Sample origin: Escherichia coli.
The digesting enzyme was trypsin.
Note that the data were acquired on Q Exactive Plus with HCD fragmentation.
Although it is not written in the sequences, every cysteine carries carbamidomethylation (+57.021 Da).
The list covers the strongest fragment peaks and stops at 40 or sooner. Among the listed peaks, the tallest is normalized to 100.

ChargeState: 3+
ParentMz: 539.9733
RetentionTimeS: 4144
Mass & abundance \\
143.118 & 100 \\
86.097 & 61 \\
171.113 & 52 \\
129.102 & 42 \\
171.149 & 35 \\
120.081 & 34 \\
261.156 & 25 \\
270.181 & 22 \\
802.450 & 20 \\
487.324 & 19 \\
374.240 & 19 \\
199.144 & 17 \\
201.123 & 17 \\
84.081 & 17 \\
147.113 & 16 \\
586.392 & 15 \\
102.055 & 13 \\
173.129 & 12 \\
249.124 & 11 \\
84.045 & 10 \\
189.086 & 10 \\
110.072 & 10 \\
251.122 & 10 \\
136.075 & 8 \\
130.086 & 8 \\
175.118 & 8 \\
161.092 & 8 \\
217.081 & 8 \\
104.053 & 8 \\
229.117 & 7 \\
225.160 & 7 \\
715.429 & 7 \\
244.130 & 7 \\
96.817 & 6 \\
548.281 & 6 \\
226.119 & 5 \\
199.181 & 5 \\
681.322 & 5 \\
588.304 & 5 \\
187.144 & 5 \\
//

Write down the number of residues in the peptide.
Residues: 16.

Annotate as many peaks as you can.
[(84.045, "imm(E-18)"), (84.081, "imm(K-17)"), (86.097, "imm(L/I)"), (102.055, "imm(E)"), (129.102, "y(1)-18"), (130.086, "y(1)-17"), (143.118, "a(2)"), (147.113, "y(1)"), (161.092, "internal TS-28"), (171.113, "b(2)"), (171.149, "internal VV-28"), (173.129, "internal VT-28"), (189.086, "internal TS"), (199.144, "internal VV"), (201.123, "internal VT"), (217.081, "internal SE"), (229.117, "internal EV"), (244.130, "y(2)-17"), (261.156, "y(2)"), (270.181, "b(3)"), (374.240, "y(3)"), (487.324, "y(4)"), (586.392, "y(5)"), (715.429, "y(6)")]

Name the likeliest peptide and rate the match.
AVVVTSGTTSEVLLNK [confident, 99%]

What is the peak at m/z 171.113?
That's b(2) at m/z 171.113, in other words the first 2 residues (AV), charge 1+.